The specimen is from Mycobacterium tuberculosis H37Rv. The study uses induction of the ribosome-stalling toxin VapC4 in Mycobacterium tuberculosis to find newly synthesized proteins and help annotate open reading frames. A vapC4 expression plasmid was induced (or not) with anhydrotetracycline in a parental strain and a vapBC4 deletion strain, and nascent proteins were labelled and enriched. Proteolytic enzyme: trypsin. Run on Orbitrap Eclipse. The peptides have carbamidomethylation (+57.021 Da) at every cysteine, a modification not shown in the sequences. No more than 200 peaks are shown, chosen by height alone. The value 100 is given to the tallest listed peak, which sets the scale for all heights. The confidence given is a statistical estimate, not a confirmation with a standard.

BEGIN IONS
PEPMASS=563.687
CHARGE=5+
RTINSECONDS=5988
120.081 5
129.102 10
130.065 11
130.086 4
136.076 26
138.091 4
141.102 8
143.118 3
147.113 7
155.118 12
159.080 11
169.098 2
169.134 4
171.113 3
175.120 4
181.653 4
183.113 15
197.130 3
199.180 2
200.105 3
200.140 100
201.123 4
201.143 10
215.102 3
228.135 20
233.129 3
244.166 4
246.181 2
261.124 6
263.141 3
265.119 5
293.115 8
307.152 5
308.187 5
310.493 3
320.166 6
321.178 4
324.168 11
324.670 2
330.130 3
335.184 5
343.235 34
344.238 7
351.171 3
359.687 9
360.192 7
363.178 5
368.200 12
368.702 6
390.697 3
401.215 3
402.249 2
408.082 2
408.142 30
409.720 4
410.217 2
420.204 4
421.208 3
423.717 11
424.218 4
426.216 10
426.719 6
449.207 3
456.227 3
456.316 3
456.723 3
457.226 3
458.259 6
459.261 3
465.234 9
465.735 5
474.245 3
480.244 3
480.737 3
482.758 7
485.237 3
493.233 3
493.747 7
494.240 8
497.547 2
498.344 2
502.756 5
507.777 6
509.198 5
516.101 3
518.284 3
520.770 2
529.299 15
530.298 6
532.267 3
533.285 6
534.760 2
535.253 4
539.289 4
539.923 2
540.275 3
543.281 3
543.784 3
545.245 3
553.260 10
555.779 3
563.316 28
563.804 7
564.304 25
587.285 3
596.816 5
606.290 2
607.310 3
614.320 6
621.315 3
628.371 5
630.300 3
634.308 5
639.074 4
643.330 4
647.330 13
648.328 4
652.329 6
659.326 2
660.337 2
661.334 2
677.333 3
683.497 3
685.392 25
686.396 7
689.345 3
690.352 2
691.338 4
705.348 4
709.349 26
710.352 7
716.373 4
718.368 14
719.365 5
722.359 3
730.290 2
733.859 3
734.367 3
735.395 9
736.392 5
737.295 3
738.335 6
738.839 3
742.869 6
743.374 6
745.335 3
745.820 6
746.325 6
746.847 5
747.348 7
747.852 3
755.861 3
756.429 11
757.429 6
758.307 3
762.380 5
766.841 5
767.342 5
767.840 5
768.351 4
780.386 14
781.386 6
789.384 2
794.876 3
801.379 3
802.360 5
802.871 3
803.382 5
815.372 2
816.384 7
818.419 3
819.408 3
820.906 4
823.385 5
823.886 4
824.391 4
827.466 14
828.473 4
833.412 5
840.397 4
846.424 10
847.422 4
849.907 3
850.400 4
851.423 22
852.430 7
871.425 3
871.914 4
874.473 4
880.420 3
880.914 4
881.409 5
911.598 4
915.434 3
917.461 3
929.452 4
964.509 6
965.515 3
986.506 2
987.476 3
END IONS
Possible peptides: unknown
Measured neutral mass: 2813.399 Da